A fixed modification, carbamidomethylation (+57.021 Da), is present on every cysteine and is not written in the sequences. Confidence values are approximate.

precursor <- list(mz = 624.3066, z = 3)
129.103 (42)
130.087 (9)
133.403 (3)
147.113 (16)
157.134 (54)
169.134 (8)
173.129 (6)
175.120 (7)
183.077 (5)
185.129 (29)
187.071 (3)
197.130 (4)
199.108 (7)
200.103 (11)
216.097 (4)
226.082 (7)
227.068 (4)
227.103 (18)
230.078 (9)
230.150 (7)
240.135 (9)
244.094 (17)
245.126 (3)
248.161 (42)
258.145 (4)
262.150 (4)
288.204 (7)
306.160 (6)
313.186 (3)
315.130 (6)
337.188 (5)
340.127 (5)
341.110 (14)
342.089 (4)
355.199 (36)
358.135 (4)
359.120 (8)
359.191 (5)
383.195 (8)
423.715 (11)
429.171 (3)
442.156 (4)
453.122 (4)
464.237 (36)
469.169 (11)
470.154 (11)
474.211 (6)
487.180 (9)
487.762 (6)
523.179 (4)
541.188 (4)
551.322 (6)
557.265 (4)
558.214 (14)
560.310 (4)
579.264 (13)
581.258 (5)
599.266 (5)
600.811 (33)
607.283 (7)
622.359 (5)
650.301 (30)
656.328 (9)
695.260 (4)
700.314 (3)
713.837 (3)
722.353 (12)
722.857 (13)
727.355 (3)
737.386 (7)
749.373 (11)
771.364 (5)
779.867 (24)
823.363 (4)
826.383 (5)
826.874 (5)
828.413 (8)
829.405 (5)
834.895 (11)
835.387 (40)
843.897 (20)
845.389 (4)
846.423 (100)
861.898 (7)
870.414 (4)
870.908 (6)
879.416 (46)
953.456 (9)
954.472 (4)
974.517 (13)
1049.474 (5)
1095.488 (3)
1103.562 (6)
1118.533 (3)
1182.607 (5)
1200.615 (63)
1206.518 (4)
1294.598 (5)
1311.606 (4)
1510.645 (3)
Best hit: IAQDNEPEKPVADSETK [near certain]
Mods: none
Molecular formula: C78H127N21O32
Theoretical neutral mass: 1869.8956 Da
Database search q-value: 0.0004
From protein: Excitatory amino acid transporter 1 (Slc1a3, P56564)
Residues: 526-542
Termini: one end was not made by the enzyme
Ion assignments:
147.113	y1 +K
248.161	y2 +T
464.237	y4 +SE
579.264	y5 +D
650.301	y6 +A
749.373	y7 +V
846.423	y8 +P
423.715	y8++
974.517	y9 +K
487.762	y9++
1103.562	y10 +E
1200.615	y11 +P
600.811	y11++
722.353	y13++ +NE
779.867	y14++ +D
843.897	y15++ +Q
879.416	y16++ +A
185.129	b2 +IA
313.186	b3 +Q
129.103	y1-H2O
130.087	y1-NH3
230.150	y2-H2O
359.191	y3-H2O
828.413	y8-H2O
1182.607	y11-H2O
656.328	y12-H2O++
713.837	y13-NH3++
834.895	y15-H2O++
835.387	y15-NH3++
870.414	y16-H2O++
870.908	y16-NH3++
157.134	a2
169.134	int PV-CO
187.071	int AD
197.130	int PV
199.108	int EP-CO
200.103	int AQ
216.097	int QD-CO
227.103	int EP
230.078	int DN
240.135	int EK-H2O
244.094	int QD
258.145	int EK
315.130	int AQD
337.188	int PEK-H2O
341.110	int DNE-H2O
355.199	int PEK
358.135	int QDN
359.120	int DNE
383.195	int PVAD
429.171	int AQDN
487.180	int QDNE
551.322	int PEKPV
599.266	int PVADSE
622.359	int PEKPVA
722.857	y13++ isotope

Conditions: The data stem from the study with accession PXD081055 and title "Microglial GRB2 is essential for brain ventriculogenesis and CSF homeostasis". Sampled organism(s): Mus musculus. The proteins underwent trypsin digestion. The peptide ions were fragmented by HCD; the mass spectrometer was Q Exactive Plus.